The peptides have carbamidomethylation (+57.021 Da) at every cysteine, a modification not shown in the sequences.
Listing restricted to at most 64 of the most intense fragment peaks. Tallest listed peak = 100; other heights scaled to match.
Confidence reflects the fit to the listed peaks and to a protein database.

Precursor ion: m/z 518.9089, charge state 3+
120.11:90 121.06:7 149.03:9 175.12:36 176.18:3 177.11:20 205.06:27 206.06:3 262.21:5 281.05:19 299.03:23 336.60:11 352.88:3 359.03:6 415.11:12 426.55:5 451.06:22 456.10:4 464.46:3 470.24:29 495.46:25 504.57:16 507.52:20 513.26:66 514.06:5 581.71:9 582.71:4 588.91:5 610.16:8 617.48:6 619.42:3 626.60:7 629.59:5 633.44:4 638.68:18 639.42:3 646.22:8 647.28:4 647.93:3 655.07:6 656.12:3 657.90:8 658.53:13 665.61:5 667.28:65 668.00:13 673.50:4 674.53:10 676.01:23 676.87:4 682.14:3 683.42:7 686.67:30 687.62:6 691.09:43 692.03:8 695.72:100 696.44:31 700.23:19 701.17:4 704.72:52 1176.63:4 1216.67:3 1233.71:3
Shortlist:
* FGGGGGDRFGGGSRDR, confident
Chemical formula: C63H95N25O22
Calculated monoisotopic mass: 1553.7083 Da
Mass error: -2.2 ppm
From protein: Putative transcriptional regulator, cold shock protein (TK0001_2794, A0A1P8QSU0)
Location: 176-191
Organism: Methylorubrum extorquens
Precursor neutral mass: 1553.705 Da
Order taken from the database: G4-D7, R8-R14
Matched peaks: y15-H2O++ = 695.72, imm. F = 120.11, prec-H2O+++ = 513.26, y15++ or y7 = 704.72, b15++ = 691.09, y1 = 175.12, y15+++ = 470.24, b2 = 205.06, y9-H2O++ = 495.46, y14++ = 676.01, y14+++ = 451.06, a2 = 177.11, y13-H2O++ = 638.68, y9++ = 504.57, y11-H2O++ = 581.71, y12-H2O++ = 610.16, b3 = 262.21, y6-H2O = 629.59, b14++ = 633.44, b15-H2O++ = 682.14

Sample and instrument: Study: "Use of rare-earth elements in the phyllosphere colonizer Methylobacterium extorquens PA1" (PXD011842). Sample origin: Methylorubrum extorquens PA1. Sample conditions: strain: PA1; material: bacterial cells. The protease used was trypsin. Instrument used: Orbitrap Fusion. Fragmentation used: HCD. Fragments were measured at unit resolution, so match them within 0.5 m/z.